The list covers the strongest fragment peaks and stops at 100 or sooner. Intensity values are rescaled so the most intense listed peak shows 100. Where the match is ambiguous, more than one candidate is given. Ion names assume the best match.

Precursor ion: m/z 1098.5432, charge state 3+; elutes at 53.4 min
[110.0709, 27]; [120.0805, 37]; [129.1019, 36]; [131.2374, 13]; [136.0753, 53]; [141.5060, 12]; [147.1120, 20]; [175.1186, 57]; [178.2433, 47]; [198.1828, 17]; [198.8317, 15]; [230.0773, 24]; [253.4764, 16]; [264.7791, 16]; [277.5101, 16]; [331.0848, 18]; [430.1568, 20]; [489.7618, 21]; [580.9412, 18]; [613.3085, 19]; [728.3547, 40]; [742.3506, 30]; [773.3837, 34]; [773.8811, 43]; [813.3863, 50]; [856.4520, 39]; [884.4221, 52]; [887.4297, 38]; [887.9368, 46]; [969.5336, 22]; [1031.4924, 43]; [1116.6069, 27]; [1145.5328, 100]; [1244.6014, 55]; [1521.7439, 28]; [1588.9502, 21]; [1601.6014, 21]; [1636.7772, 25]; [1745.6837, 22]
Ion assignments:
y1 +R 175.1186
y5 613.3085
y6 +E 742.3506
y7 +A 813.3863
y8 +A 884.4221
y9 +F 1031.4924
y10 +N 1145.5328
y11 +V 1244.6014
b6 728.3547
b7 +K 856.4520
b8 +L 969.5336
b9 +F 1116.6069
b13++ 773.3837
b15++ +ID 887.4297
internal-ND 230.0773
internal-AEND 430.1568
immonium H 110.0709
immonium F 120.0805
immonium Y 136.0753
b13++ M+1 773.8811
b15++ M+1 887.9368
Interpretation: DRELVDKLFAENDIDYLVNFAAESHVDR (confidence 99%)
Modified residues: none; Formula: C145H221N39O49; Backbone bonds with an ion: 14 of 27; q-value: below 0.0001; Taxon: Prevotella intermedia; Stretches of unproven order: D1-D6, A10-D13, I14-D15, Y16-L17, S24-D27

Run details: The sample under study is from Prevotella intermedia ATCC 25611 = DSM 20706. Digestion enzyme: trypsin. The mass spectrometer used for acquisition was Orbitrap Fusion Lumos.